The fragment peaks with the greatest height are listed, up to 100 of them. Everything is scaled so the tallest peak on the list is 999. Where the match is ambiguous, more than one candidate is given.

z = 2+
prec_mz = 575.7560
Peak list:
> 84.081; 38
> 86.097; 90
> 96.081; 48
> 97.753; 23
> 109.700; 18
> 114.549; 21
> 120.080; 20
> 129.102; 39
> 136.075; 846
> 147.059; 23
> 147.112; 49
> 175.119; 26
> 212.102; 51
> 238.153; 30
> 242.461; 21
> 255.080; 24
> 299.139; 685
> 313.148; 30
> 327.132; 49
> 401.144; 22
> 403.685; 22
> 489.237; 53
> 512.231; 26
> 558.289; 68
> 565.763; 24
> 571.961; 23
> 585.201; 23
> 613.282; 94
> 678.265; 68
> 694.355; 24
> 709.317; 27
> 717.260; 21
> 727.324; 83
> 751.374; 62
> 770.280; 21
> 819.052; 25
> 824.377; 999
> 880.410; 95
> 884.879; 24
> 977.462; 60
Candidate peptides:
#1 YYPNTSYDK: 99%
Modifications: none
Monoisotopic mass: 1149.4979 Da
Error: -0.4 ppm
Observed mass: 1149.497 Da
Residues the ladder does not order: S6-D8
Assigned peaks: y1 = 147.112; y4 = 512.231; y5 = 613.282; y6 = 727.324; y7 = 824.377; b2 = 327.132; y1-H2O = 129.102; y6-H2O = 709.317; y7-H2O^2 = 403.685; a2 = 299.139; int(PN) = 212.102; int(PNT) = 313.148; imm(K-NH3) = 84.081; imm(Y) = 136.075

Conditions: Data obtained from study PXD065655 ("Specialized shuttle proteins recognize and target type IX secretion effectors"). Taxonomy: Flavobacterium johnsoniae. Sample details: strain: CJ1827 (streptomycin-resistant derivative of ATCC 17061); material: cell lysate; medium: Casitone Yeast Extract (CYE); extract: anti-GFP co-immunoprecipitation after DSSO cross-linking. Cleaved with trypsin. The measurements were made on Q Exactive Plus. These are deconvoluted peaks, so an ion of higher charge, the precursor included, can appear at its 1+ m/z.